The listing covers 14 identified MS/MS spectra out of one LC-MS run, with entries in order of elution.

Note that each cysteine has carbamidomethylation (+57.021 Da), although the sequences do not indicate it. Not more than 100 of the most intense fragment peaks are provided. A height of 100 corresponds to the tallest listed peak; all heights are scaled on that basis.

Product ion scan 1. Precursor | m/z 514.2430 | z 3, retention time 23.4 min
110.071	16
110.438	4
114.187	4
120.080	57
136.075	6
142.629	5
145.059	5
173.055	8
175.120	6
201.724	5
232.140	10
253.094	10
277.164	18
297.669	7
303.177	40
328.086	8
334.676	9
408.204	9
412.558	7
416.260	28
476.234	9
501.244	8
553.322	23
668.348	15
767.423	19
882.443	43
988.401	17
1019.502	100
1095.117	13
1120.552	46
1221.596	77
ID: DGFTTHDVDHIAGR, probability 0.99
Interpreted peaks: 110.07 [immonium H]; 120.08 [immonium F]; 145.06 [a(2)]; 173.06 [b(2)]; 175.12 [y(1)]; 232.14 [y(2)]; 253.09 [internal-HD]; 277.16 [y(5)++]; 303.18 [y(3)]; 334.68 [y(6)++]; 416.26 [y(4)]; 501.24 [y(9)-H2O++]; 553.32 [y(5)]; 668.35 [y(6)]; 767.42 [y(7)]; 882.44 [y(8)]; 988.40 [b(9)]; 1019.50 [y(9)]; 1120.55 [y(10)]; 1221.60 [y(11)]

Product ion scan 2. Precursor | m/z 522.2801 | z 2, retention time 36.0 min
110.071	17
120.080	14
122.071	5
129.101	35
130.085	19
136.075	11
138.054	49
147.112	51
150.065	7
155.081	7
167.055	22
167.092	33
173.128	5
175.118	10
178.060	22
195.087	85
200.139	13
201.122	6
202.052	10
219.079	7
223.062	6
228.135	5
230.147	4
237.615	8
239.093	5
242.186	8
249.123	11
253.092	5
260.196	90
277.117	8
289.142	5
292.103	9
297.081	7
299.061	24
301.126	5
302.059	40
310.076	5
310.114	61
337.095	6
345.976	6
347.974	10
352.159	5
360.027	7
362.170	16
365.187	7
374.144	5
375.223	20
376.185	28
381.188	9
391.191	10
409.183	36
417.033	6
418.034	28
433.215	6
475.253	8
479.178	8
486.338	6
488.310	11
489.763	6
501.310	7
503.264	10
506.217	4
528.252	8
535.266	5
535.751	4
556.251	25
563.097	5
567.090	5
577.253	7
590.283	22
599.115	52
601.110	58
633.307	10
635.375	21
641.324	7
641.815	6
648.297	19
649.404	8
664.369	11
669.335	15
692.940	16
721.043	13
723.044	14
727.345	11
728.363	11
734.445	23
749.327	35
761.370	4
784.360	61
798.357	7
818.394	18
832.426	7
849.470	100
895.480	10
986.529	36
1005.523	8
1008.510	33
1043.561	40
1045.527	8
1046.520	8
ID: GHDVFLDLK, probability 0.99
Interpreted peaks: 110.07 [immonium H]; 120.08 [immonium F]; 129.10 [y(1)-H2O]; 130.09 [y(1)-NH3]; 147.11 [y(1)]; 167.09 [a(2)]; 195.09 [b(2)]; 242.19 [y(2)-H2O]; 253.09 [internal-HD]; 260.20 [y(2)]; 292.10 [b(3)-H2O]; 310.11 [b(3)]; 352.16 [internal-HDV]; 362.17 [internal-DVF]; 375.22 [y(3)]; 376.19 [internal-FLD]; 381.19 [a(4)]; 409.18 [b(4)]; 475.25 [internal-DVFL]; 488.31 [y(4)]; 528.25 [a(5)]; 556.25 [b(5)]; 635.38 [y(5)]; 669.34 [b(6)]; 734.45 [y(6)]; 784.36 [b(7)]; 849.47 [y(7)]; 986.53 [y(8)]

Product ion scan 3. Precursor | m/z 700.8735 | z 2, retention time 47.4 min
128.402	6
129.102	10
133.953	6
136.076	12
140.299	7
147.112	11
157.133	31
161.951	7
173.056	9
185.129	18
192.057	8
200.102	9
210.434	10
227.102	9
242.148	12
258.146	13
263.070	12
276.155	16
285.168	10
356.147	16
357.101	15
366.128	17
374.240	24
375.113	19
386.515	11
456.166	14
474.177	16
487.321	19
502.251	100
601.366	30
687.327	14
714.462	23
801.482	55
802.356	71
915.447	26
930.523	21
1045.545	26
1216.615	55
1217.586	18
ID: LAGNDESLNLNLK, probability 0.99
Interpreted peaks: 129.10 [y(1)-H2O]; 147.11 [y(1)]; 157.13 [a(2)]; 185.13 [b(2)]; 242.15 [b(3)]; 374.24 [y(3)]; 487.32 [y(4)]; 601.37 [y(5)]; 714.46 [y(6)]; 801.48 [y(7)]; 930.52 [y(8)]; 1045.55 [y(9)]; 1216.62 [y(11)]

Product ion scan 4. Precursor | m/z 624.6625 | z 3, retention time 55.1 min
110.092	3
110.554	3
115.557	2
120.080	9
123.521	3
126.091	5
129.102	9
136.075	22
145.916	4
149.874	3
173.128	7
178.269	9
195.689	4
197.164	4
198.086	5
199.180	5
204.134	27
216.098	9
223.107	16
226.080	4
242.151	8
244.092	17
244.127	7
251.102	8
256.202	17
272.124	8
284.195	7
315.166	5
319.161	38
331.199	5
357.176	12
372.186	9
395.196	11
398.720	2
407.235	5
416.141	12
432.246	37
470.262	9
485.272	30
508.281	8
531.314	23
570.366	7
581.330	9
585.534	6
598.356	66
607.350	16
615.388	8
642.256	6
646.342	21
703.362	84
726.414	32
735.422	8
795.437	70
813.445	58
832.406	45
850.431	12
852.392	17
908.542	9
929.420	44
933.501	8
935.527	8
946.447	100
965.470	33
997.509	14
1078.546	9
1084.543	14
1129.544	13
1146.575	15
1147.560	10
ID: KDQLLQSLNEGDVIDGK, probability 0.99
Interpreted peaks: 129.10 [y(1)-H2O]; 198.09 [internal-QS-H2O]; 204.13 [y(2)]; 216.10 [internal-QS]; 242.15 [internal-QL]; 244.09 [internal-DQ]; 244.13 [b(2)]; 272.12 [internal-GDV]; 315.17 [internal-SLN]; 319.16 [y(3)]; 357.18 [internal-DQL]; 372.19 [b(3)]; 416.14 [internal-NEGD]; 432.25 [y(4)]; 470.26 [internal-DQLL]; 485.27 [b(4)]; 531.31 [y(5)]; 581.33 [b(5)-NH3]; 598.36 [b(5)]; 646.34 [y(6)]; 703.36 [y(7)]; 726.41 [b(6)]; 795.44 [b(7)-H2O]; 813.45 [b(7)]; 832.41 [y(8)]; 929.42 [y(9)-NH3]; 946.45 [y(9)]; 1129.54 [y(11)-NH3]

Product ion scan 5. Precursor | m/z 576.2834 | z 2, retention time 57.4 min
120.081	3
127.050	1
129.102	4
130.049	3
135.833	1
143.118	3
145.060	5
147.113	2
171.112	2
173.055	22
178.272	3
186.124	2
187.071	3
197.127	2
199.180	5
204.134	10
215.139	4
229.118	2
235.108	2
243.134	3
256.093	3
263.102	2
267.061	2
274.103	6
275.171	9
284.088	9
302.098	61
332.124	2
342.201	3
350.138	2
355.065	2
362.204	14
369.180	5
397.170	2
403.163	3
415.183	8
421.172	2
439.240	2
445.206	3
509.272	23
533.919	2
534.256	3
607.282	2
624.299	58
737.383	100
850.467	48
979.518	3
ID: DGEIIDFSAGK, probability 0.99
Interpreted peaks: 120.08 [immonium F]; 129.10 [y(1)-H2O]; 145.06 [a(2)]; 147.11 [y(1)]; 173.06 [b(2)]; 186.12 [y(2)-H2O]; 187.07 [internal-GE]; 204.13 [y(2)]; 215.14 [internal-EI-CO]; 229.12 [internal-ID]; 235.11 [internal-FS]; 243.13 [internal-EI]; 263.10 [internal-DF]; 274.10 [a(3)]; 275.17 [y(3)]; 284.09 [b(3)-H2O]; 302.10 [b(3)]; 332.12 [internal-DFS-H2O]; 342.20 [internal-IID]; 350.14 [internal-DFS]; 362.20 [y(4)]; 397.17 [b(4)-H2O]; 415.18 [b(4)]; 421.17 [internal-DFSA]; 509.27 [y(5)]; 624.30 [y(6)]; 737.38 [y(7)]; 850.47 [y(8)]; 979.52 [y(9)]

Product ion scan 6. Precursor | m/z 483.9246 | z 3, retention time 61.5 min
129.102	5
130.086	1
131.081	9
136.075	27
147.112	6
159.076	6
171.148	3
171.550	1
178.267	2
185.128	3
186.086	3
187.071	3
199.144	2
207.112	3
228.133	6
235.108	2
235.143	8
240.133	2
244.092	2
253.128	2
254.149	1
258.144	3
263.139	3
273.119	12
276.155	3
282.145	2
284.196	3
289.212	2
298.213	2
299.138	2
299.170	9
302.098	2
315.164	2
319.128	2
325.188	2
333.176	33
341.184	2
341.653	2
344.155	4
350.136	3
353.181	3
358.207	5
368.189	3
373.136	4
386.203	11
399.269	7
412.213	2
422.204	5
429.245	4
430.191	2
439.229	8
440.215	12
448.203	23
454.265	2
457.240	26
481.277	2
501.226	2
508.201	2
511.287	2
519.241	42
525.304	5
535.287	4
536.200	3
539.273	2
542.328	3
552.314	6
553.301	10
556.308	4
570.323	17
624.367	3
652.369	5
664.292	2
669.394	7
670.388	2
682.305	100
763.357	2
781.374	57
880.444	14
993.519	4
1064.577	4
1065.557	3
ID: SANIALVVYADGEK, probability 0.99
Interpreted peaks: 129.10 [y(1)-H2O]; 130.09 [y(1)-NH3]; 131.08 [a(2)]; 136.08 [immonium Y]; 147.11 [y(1)]; 159.08 [b(2)]; 171.15 [internal-VV-CO]; 185.13 [internal-IA]; 186.09 [internal-AN]; 187.07 [internal-AD]; 199.14 [internal-VV]; 207.11 [internal-YA-CO]; 228.13 [internal-NI]; 235.11 [internal-YA]; 235.14 [internal-VY-CO]; 244.09 [internal-ADG]; 258.14 [y(2)-H2O]; 263.14 [internal-VY]; 273.12 [b(3)]; 276.16 [y(2)]; 284.20 [internal-ALV]; 298.21 [internal-IAL]; 299.17 [internal-ANI]; 302.10 [internal-DGE]; 315.16 [y(3)-H2O]; 333.18 [y(3)]; 341.65 [y(6)++]; 350.14 [internal-YAD]; 358.21 [a(4)]; 368.19 [b(4)-H2O]; 373.14 [internal-ADGE]; 386.20 [b(4)]; 429.25 [a(5)]; 430.19 [y(4)-H2O]; 439.23 [b(5)-H2O]; 440.22 [b(5)-NH3]; 448.20 [y(4)]; 457.24 [b(5)]; 501.23 [y(5)-H2O]; 519.24 [y(5)]; 542.33 [a(6)]; 552.31 [b(6)-H2O]; 553.30 [b(6)-NH3]; 570.32 [b(6)]; 652.37 [b(7)-NH3]; 664.29 [y(6)-H2O]; 669.39 [b(7)]; 682.31 [y(6)]; 763.36 [y(7)-H2O]; 781.37 [y(7)]; 880.44 [y(8)]; 993.52 [y(9)]

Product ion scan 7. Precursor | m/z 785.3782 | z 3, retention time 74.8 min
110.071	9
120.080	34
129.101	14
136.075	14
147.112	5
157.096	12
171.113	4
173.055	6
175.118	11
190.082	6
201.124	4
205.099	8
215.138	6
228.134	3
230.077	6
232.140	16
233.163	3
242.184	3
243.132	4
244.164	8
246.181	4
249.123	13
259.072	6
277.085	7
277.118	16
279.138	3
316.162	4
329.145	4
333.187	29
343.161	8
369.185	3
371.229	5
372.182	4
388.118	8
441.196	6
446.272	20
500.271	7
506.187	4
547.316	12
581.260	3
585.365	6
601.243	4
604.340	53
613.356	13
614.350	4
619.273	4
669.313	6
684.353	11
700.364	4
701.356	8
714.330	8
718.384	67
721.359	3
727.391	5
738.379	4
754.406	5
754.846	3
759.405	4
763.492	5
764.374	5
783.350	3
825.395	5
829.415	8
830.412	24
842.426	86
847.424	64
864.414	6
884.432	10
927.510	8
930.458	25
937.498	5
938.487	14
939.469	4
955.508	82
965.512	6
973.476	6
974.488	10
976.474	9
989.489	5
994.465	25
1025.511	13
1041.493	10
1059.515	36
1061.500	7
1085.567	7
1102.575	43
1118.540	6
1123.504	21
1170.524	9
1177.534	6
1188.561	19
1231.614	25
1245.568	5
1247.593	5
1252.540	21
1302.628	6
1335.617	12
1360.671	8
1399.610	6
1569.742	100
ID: KLEEINDIFEEM[Oxidation]ENGTITGR, probability 0.99
Interpreted peaks: 120.08 [immonium F]; 175.12 [y(1)]; 215.14 [internal-TI]; 228.13 [internal-IN]; 230.08 [internal-ND]; 232.14 [y(2)]; 242.18 [b(2)]; 243.13 [internal-LE]; 249.12 [internal-FE-CO]; 259.07 [internal-EM[Oxidation]-H2O]; 277.09 [internal-EM[Oxidation]]; 277.12 [internal-FE]; 316.16 [y(3)-NH3]; 333.19 [y(3)]; 343.16 [internal-IND]; 371.23 [b(3)]; 446.27 [y(4)]; 500.27 [b(4)]; 547.32 [y(5)]; 604.34 [y(6)]; 613.36 [b(5)]; 700.36 [y(7)-H2O]; 701.36 [y(7)-NH3]; 718.38 [y(7)]; 727.39 [b(6)]; 825.40 [b(7)-NH3]; 829.42 [y(8)-H2O]; 830.41 [y(8)-NH3]; 842.43 [b(7)]; 847.42 [y(8)]; 927.51 [a(8)]; 930.46 [y(9)-CH4SO]; 937.50 [b(8)-H2O]; 938.49 [b(8)-NH3]; 955.51 [b(8)]; 994.47 [y(9)]; 1085.57 [b(9)-NH3]; 1102.58 [b(9)]; 1123.50 [y(10)]; 1231.61 [b(10)]; 1252.54 [y(11)]; 1335.62 [y(12)-CH4SO]; 1360.67 [b(11)]; 1399.61 [y(12)]

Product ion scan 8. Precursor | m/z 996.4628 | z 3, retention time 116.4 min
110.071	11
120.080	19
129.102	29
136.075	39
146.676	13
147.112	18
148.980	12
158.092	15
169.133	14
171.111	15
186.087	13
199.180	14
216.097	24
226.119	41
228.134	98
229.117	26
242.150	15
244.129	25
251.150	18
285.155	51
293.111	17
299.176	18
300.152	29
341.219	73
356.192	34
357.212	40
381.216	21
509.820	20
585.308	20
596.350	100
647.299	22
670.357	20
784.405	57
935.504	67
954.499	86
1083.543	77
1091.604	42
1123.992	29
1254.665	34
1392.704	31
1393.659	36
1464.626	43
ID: NAVAITYTGDGGSSQGDFYEGINFAAAYK, probability 0.90
Interpreted peaks: 120.08 [immonium F]; 129.10 [y(1)-H2O]; 136.08 [immonium Y]; 147.11 [y(1)]; 158.09 [a(2)]; 186.09 [b(2)]; 242.15 [internal-AVA]; 285.16 [b(3)]; 300.15 [internal-EGI]; 356.19 [b(4)]; 381.22 [y(3)]; 670.36 [y(6)]; 784.41 [y(7)]; 954.50 [y(9)]; 1083.54 [y(10)]; 1393.66 [y(12)]

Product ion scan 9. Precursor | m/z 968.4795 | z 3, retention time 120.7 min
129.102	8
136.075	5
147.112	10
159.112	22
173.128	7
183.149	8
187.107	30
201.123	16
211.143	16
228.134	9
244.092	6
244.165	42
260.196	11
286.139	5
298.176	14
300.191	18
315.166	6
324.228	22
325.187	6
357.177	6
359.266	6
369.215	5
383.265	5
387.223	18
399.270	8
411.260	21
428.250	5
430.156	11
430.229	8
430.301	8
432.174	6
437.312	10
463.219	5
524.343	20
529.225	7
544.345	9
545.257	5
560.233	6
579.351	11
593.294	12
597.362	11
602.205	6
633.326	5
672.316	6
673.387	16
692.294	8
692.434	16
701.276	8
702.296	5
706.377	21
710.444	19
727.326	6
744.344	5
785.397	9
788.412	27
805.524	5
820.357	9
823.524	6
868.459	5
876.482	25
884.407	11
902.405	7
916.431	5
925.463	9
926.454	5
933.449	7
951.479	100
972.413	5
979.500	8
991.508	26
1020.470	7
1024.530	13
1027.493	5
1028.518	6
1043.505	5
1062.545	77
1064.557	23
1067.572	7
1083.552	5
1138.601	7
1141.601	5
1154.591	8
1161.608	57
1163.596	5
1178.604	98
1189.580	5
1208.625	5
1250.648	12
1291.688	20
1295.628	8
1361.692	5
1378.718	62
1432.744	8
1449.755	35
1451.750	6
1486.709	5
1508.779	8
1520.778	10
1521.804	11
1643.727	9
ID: GVSVEAELGTVGGQEDDVVADGIIYADPK, probability 0.90
Interpreted peaks: 129.10 [a(2)]; 136.08 [immonium Y]; 147.11 [y(1)]; 244.09 [internal-ADG]; 244.17 [y(2)]; 286.14 [internal-VAD]; 315.17 [internal-GTVG]; 325.19 [b(4)-H2O]; 357.18 [internal-ADGI]; 430.16 [internal-GQED]; 430.23 [y(4)]; 463.22 [internal-IYAD]; 593.29 [y(5)]; 672.32 [b(7)]; 706.38 [y(6)]; 785.40 [b(8)]; 876.48 [y(8)]; 925.46 [b(10)-H2O]; 991.51 [y(9)]; 1024.53 [b(11)-H2O]; 1062.55 [y(10)]; 1161.61 [y(11)]; 1643.73 [b(17)]
Probable co-eluting peptide: SVISPIIITNTDQAASINIYDENAVIK/3 at m/z 968.19, with 187.11 [b(2)]; 260.20 [y(2)]; 300.19 [b(3)]; 359.27 [y(3)]; 387.22 [b(4)]; 430.30 [y(4)]; 544.35 [y(5)]; 597.36 [b(6)]; 673.39 [y(6)]; 710.44 [b(7)]; 788.41 [y(7)]; 823.52 [b(8)]; 951.48 [y(8)]; 1064.56 [y(9)]; 1178.60 [y(10)]; 1291.69 [y(11)]; 1378.72 [y(12)]; 1449.76 [y(13)]

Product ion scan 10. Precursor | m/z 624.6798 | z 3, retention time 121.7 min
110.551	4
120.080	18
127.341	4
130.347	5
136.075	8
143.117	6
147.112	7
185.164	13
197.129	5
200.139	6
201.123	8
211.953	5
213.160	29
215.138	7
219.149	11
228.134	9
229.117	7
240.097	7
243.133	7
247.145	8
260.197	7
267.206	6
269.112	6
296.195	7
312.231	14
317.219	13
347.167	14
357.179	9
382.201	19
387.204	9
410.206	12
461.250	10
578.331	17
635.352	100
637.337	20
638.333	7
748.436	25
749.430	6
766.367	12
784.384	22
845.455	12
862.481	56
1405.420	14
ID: EQGIQVELLNLGGGFGIK, probability 0.90
Interpreted peaks: 120.08 [immonium F]; 147.11 [y(1)]; 200.14 [internal-QV-CO]; 201.12 [internal-VE-CO]; 215.14 [internal-EL-CO]; 228.13 [internal-QV]; 229.12 [internal-VE]; 240.10 [b(2)-H2O]; 243.13 [internal-EL]; 260.20 [y(2)]; 317.22 [y(3)]; 357.18 [internal-QVE]; 410.21 [b(4)-H2O]; 578.33 [y(6)]; 635.35 [y(7)]; 637.34 [b(6)-H2O]; 748.44 [y(8)]; 766.37 [b(7)-H2O]; 784.38 [b(7)]; 845.46 [y(9)-NH3]; 862.48 [y(9)]

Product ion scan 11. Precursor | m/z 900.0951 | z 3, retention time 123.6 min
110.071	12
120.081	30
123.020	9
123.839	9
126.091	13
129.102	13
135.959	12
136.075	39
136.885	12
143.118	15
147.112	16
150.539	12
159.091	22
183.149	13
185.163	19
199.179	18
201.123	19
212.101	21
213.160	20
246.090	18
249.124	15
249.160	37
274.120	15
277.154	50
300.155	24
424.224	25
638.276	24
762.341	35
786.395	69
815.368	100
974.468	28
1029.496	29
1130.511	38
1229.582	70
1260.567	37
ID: YIIFPNPMYGSWEATIYNNNYK, probability 0.90
Interpreted peaks: 120.08 [immonium F]; 129.10 [y(1)-H2O]; 136.08 [immonium Y]; 147.11 [y(1)]; 159.09 [immonium W]; 212.10 [internal-PN]; 249.16 [a(2)]; 274.12 [internal-SW]; 277.15 [b(2)]; 424.22 [y(3)]; 815.37 [y(6)]; 1029.50 [y(8)]; 1229.58 [y(10)]

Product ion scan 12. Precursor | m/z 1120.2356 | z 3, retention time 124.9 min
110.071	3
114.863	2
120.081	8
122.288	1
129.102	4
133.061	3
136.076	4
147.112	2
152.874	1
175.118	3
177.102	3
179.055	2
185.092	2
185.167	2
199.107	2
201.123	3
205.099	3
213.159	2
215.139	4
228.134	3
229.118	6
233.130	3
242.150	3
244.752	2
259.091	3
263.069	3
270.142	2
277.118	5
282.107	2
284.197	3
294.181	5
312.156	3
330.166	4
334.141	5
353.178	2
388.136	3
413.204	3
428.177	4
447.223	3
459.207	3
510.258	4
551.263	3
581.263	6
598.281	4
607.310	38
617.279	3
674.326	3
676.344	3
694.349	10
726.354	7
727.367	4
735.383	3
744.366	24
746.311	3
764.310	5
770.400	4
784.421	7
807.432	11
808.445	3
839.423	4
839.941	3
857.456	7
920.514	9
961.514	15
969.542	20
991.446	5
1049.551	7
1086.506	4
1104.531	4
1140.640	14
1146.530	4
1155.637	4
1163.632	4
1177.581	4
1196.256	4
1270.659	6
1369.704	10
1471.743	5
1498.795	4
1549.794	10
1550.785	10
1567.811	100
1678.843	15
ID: IDTTADM[Oxidation]LNLLGFELQPTNDGLIIHPSEFK, probability 0.99
Interpreted peaks: 110.07 [immonium H]; 120.08 [immonium F]; 129.10 [y(1)-H2O]; 147.11 [y(1)]; 177.10 [internal-GF-CO]; 185.09 [internal-PS]; 199.11 [internal-PT]; 201.12 [a(2)]; 205.10 [internal-GF]; 228.13 [internal-LN]; 229.12 [b(2)]; 242.15 [internal-LQ]; 263.07 [internal-DM[Oxidation]]; 277.12 [internal-FE]; 284.20 [internal-LLG]; 294.18 [y(2)]; 312.16 [b(3)-H2O]; 330.17 [b(3)]; 334.14 [internal-GFE]; 413.20 [b(4)-H2O]; 428.18 [internal-PTND]; 447.22 [internal-LGFE]; 510.26 [y(4)]; 598.28 [internal-PTNDGL]; 607.31 [y(5)]; 617.28 [b(6)]; 676.34 [y(12)-H2O++]; 726.35 [y(6)-H2O]; 727.37 [y(13)-NH3++]; 744.37 [y(6)]; 746.31 [b(7)-H2O]; 764.31 [b(7)]; 784.42 [y(14)++]; 839.42 [y(15)-H2O++]; 857.46 [y(7)]; 991.45 [b(9)]; 1086.51 [b(10)-H2O]; 1104.53 [b(10)]; 1140.64 [y(10)]; 1369.70 [y(12)]; 1549.79 [y(14)-H2O]; 1550.79 [y(14)-NH3]; 1567.81 [y(14)]; 1678.84 [y(15)-NH3]

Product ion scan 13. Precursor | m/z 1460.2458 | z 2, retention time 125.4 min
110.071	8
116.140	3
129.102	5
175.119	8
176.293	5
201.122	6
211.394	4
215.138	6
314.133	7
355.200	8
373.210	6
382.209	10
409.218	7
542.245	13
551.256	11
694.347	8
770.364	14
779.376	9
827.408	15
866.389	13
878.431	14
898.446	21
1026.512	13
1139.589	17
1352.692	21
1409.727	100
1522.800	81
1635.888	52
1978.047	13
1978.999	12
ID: ETGLNPSEIDEVIIGNVLQAGQGQNPAR, probability 0.90
Interpreted peaks: 175.12 [y(1)]; 314.13 [internal-PSE]; 382.21 [internal-GLNP]; 542.25 [internal-PSEID]; 827.41 [y(8)]; 898.45 [y(9)]; 1026.51 [y(10)]; 1139.59 [y(11)]; 1352.69 [y(13)]; 1409.73 [y(14)]; 1522.80 [y(15)]; 1635.89 [y(16)]; 1979.00 [y(19)]

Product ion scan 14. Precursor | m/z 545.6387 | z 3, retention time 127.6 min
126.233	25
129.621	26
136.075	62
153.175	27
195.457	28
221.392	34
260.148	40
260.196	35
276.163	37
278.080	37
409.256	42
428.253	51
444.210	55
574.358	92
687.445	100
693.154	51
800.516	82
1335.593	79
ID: NSELYVELINSILK, probability 0.90
Interpreted peaks: 136.08 [immonium Y]; 260.20 [y(2)]; 428.25 [internal-LINS]; 444.21 [b(4)]; 574.36 [y(5)]; 687.45 [y(6)]; 800.52 [y(7)]

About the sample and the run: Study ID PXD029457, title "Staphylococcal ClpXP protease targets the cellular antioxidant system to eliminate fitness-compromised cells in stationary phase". Sample organism: Staphylococcus aureus. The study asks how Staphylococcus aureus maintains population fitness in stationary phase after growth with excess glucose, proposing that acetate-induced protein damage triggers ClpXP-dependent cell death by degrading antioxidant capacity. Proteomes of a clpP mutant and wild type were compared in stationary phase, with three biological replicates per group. Enzyme: trypsin. For these measurements the instrument was Orbitrap Fusion Lumos.